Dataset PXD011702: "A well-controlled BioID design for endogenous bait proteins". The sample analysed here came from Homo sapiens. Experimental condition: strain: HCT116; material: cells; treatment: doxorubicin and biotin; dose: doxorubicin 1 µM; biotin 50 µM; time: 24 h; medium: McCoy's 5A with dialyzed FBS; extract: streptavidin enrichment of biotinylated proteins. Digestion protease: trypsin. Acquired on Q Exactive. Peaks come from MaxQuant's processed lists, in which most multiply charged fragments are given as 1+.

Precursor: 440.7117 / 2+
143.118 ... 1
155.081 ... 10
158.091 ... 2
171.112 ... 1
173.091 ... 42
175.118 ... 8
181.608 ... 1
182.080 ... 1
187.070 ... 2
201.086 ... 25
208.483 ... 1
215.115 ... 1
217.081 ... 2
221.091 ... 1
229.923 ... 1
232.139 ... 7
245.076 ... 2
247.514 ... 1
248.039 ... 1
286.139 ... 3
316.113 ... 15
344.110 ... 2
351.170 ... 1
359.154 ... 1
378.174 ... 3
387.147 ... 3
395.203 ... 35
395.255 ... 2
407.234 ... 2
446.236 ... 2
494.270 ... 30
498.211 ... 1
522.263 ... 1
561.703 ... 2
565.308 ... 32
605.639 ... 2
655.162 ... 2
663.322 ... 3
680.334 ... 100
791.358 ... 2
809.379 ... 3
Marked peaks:
y1	175.118
y2	232.139
y3	395.203
y4	494.270
y5	565.308
y6	680.334
y7	809.379
b2	201.086
b3	316.113
b4	387.147
y1-NH3	158.091
y2-NH3	215.115
y3-NH3	378.174
y7-H2O	791.358
a2	173.091
a4	359.154
internal AV-CO	143.118
internal AV	171.112
internal DA	187.070
internal ED-CO	217.081
internal YG	221.091
internal ED	245.076
internal DAV	286.139
Suggested sequence: AEDAVYGR - very strong, 99%
Mass error: +0.2 ppm
Explained intensity: 90%
Bonds covered: 7 of 7
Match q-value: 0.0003
Protein match: Serine/arginine-rich splicing factor 1 (SRSF1, Q07955)
Position in protein: 67-74
Protein's organism: Homo sapiens
Neutral mass: 879.409 Da
Stretches of unproven order: none